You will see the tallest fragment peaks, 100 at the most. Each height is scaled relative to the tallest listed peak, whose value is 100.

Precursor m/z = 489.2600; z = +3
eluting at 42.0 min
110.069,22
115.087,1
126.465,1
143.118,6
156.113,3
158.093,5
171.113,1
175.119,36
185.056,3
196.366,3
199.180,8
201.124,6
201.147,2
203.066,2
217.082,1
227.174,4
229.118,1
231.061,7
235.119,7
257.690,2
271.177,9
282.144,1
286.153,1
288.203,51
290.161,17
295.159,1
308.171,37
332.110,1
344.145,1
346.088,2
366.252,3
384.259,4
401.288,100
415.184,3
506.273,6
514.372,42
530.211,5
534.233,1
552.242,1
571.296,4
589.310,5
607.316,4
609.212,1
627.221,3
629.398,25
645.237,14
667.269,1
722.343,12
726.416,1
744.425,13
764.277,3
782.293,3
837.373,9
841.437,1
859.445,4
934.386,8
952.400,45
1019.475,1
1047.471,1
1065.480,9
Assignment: GLHPTTDDDLLLR
Match confidence: 99%
Lower-ranked matches: nothing close
Mods: none; Theoretical neutral mass: 1464.7573 Da; Mass error: +0.6 ppm; Bonds covered: 10 of 12; Organism: Sordaria macrospora
Peak identities: 401.29 is y3 | 288.20 is y2 | 952.40 is b9 | 514.37 is y4 | 308.17 is b3 | 175.12 is y1 | 629.40 is y5 | 110.07 is Imm-H | 290.16 is b3-H2O | 645.24 is internal PTTDDD | 744.43 is y6 | 722.34 is b7 | 1065.48 is b10 | 837.37 is b8 | 271.18 is y2-NH3 | 934.39 is b9-H2O | 199.18 is internal LL-CO | 231.06 is internal DD | 235.12 is internal HP | 506.27 is b5 | 201.12 is internal DL-CO | 143.12 is a2 | 589.31 is b6-H2O | 530.21 is internal PTTDD | 158.09 is y1-NH3 | 607.32 is b6 | 227.17 is internal LL | 384.26 is y3-NH3 | 571.30 is y10-NH3 2+ | 859.45 is y7 | 415.18 is internal PTTD | 346.09 is internal DDD | 203.07 is internal DD-CO | 257.69 is y4 2+ | 201.15 is y3 2+ | 1047.47 is b10-H2O | 726.42 is y6-H2O | 217.08 is internal TD | 229.12 is internal DL | 295.16 is b6-H2O 2+ | 171.11 is b2 | 332.11 is internal TDD | 344.15 is internal DDL | 841.44 is y7-H2O

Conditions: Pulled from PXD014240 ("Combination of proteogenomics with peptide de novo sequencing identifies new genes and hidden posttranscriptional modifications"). Species of origin: Sordaria macrospora. Sample details: strain: R19027 (wild type); genotype: wild type; genome: PRJNA391581; material: mycelium; time: 7 days; medium: BMM liquid medium; method: trypsin digestion, pH 8. Proteins were subjected to digestion with trypsin.